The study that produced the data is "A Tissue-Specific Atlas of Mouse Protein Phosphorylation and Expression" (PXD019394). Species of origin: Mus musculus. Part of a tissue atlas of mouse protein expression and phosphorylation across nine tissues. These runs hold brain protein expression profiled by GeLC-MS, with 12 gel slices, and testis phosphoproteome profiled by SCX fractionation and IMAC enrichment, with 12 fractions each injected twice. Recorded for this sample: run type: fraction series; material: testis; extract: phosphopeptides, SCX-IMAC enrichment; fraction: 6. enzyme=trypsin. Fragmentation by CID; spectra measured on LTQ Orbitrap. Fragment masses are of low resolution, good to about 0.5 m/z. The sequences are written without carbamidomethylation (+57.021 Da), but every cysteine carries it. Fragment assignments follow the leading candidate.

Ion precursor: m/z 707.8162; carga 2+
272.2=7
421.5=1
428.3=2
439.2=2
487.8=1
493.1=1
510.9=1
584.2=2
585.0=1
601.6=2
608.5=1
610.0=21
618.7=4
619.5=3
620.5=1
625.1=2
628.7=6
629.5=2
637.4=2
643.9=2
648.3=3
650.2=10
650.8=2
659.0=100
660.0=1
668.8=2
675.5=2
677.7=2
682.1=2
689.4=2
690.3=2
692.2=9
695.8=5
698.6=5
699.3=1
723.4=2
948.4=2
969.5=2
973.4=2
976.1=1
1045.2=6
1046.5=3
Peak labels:
  659.0 p-98^2+
  692.2 y5
  272.2 y2
  628.7 y10^2+
  973.4 y7
  439.2 y3
  723.4 b7
Peptide call: SAAIVNS[Phospho]PRS[Phospho]PR
Est. probability: 0.95
PTMs: phosphorylation on S7 and phosphorylation on S10 | Elemental formula: C52H93N19O23P2 | Calculated monoisotopic mass: 1413.6167 Da | Bond coverage: 5 of 11 | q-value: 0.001 | Protein match: DNA-binding protein Rfx5 (Rfx5, Q9JL61) | Residues: 529-540